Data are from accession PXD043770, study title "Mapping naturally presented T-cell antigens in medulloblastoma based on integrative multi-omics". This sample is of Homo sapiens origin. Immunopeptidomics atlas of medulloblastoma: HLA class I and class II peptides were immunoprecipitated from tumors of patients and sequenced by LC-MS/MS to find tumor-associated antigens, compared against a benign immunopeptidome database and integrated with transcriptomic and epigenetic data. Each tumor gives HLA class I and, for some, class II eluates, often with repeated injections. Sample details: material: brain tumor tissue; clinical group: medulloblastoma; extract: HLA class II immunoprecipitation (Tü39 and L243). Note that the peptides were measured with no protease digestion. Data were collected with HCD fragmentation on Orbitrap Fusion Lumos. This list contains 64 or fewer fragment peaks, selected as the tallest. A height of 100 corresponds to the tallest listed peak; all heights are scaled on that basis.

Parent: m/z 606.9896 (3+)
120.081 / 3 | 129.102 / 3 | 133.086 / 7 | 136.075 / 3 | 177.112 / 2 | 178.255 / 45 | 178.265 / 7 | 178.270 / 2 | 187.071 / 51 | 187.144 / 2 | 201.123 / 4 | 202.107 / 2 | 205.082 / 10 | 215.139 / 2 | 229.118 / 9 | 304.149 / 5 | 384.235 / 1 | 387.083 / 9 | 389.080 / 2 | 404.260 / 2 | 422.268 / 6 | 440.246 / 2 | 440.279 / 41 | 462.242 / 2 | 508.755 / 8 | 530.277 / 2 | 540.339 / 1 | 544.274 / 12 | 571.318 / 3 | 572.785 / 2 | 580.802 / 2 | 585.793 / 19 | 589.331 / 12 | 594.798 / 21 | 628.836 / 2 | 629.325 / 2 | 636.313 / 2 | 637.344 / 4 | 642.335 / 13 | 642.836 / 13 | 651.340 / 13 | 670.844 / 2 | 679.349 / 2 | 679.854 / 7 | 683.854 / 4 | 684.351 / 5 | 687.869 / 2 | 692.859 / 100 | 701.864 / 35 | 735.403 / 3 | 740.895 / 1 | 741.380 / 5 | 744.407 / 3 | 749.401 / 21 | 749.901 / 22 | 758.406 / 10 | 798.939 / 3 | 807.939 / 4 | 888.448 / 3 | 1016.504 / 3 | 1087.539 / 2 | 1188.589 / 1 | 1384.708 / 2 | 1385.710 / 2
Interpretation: INRYGHFQATITIVEG
Posterior probability: 99%
Lower-ranked matches: none close
Calculated mass: 1817.9424 Da
Matched intensity: 68%
Cleavages seen: 10 of 15
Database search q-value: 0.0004
Organism: Homo sapiens
Neutral mass: 1817.947 Da
Peak assignments: b12-H2O++ = 692.859, y2-H2O = 187.071, b12++ = 701.864, b13-H2O++ isotope = 749.901, b13-H2O++ = 749.401, b10++ = 594.798, b10-H2O++ = 585.793, b11++ = 651.340, b11-H2O++ isotope = 642.836, b11-H2O++ = 642.335, b9++ = 544.274, y2 = 205.082, b13++ = 758.406, internal VE = 229.118, b8++ = 508.755, b6 = 741.380, y3 = 304.149, internal VE-CO = 201.123, b14++ = 807.939, b14-H2O++ = 798.939, b7 = 888.448, F immonium = 120.081, Y immonium = 136.075, b8 = 1016.504, b9 = 1087.539, internal TI-CO = 187.144, b12-H2O isotope = 1385.710, b12-H2O = 1384.708, b4-NH3 = 530.277, internal TI = 215.139, b10 = 1188.589, b3 = 384.235